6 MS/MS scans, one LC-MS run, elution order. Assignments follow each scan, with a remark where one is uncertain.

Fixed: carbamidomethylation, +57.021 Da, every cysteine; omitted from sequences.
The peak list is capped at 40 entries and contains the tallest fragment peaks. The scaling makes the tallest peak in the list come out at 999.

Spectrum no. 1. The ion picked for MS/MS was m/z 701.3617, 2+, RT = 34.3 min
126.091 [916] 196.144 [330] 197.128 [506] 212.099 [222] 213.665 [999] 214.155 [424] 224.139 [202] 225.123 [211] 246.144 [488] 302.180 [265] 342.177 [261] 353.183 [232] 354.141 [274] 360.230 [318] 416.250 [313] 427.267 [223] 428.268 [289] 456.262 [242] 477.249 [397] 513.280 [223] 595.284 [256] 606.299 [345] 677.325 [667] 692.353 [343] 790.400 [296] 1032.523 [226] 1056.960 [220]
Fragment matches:
* 477.249 = y3
* 606.299 = y4
* 677.325 = y5
* 790.400 = y6
* 1032.523 = y8
* 224.139 = b2-H2O
* 225.123 = b2-NH3
* 353.183 = b3-NH3
* 595.284 = b5-NH3
* 214.155 = a2
* 692.353 = p-H2O++
* 126.091 = imm K(ac)-NH3
Call: QLQNQLAECK(ac)K (confidence 0.85) or QLQNQLAECKK(ac) (confidence 0.10)
The fragments leave the site open.

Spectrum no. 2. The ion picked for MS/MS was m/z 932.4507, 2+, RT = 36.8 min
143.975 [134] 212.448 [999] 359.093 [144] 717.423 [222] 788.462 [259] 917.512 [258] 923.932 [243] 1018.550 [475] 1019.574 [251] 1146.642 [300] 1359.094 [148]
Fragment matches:
* 717.423 = y6
* 788.462 = y7
* 917.512 = y8
* 1018.550 = y9
* 1146.642 = y10
* 923.932 = p-NH3++
Call: DSQEEEKTEALTSAK(ac)R (confidence 0.90)

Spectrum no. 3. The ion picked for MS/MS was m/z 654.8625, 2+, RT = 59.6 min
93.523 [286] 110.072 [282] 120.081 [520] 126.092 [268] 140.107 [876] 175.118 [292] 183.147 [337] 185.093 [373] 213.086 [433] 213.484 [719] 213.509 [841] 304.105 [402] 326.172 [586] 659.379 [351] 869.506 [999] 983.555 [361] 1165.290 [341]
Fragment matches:
* 659.379 = y5
* 869.506 = y7
* 983.555 = y8
* 213.086 = b2
* 326.172 = b3
* 185.093 = a2
* 126.092 = imm K(ac)-NH3
Call: DPLNPIK(ac)QDVK (confidence 0.70) or DPLNPIKQDVK(ac) (confidence 0.20)
The fragments leave the site open.

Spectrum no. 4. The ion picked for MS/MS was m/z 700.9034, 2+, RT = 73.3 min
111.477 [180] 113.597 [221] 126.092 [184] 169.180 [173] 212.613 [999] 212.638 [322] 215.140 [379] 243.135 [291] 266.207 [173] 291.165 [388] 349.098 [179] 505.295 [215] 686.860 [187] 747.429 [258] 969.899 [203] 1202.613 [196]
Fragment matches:
* 291.165 = y3
* 505.295 = y5
* 747.429 = y7
* 243.135 = b2
* 215.140 = a2
* 126.092 = imm K(ac)-NH3
Call: ELIQK(ac)ELTIGSK (confidence 0.90)

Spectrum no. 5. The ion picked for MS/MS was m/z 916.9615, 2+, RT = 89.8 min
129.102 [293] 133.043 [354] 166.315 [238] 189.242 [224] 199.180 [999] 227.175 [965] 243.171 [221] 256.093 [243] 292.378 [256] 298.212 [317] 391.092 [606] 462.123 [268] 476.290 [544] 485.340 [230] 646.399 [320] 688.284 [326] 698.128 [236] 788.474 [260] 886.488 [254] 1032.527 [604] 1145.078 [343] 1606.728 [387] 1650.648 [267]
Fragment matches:
* 476.290 = y4
* 646.399 = y5
* 788.474 = y7
* 1032.527 = y9
* 1606.728 = y14
* 227.175 = b2
* 298.212 = b3
* 688.284 = b6
* 129.102 = y1-H2O
* 199.180 = a2
* 391.092 = internal-CDD
* 133.043 = imm C(cam)
Call: ILACDDLDEAAK(ac)MVVK (confidence 0.90)

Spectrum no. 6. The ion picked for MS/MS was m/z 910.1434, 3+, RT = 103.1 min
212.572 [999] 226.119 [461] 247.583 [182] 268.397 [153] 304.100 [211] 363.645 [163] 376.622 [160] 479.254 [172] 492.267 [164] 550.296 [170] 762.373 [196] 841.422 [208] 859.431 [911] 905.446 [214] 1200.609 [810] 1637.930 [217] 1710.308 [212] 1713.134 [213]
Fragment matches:
* 479.254 = y4
* 550.296 = y5
* 762.373 = y7
* 859.431 = y8
* 1200.609 = y11
* 1637.930 = y15
* 841.422 = y8-H2O
* 226.119 = internal-PQ
Call: DAPQSK(ac)FFQPVLKPMLPPDAFQGK (confidence 0.75) or DAPQSKFFQPVLK(ac)PMLPPDAFQGK (confidence 0.10) or (ac)-DAPQSKFFQPVLKPMLPPDAFQGK (confidence 0.05)
The fragments leave the site open.

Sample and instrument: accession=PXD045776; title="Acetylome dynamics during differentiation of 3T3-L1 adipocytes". The sample is from Mus musculus. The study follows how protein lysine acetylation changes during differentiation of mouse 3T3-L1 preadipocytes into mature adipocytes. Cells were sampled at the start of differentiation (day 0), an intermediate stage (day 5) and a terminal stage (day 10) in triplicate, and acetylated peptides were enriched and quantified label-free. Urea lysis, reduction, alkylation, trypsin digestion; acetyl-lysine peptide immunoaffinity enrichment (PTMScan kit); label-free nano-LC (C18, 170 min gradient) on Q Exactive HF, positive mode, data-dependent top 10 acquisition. Sample conditions: strain: 3T3-L1; material: differentiating adipocyte cells; extract: acetyl-lysine peptide immunoaffinity enrichment. Cleaved with trypsin. Tandem mass spectra were obtained on Q Exactive HF.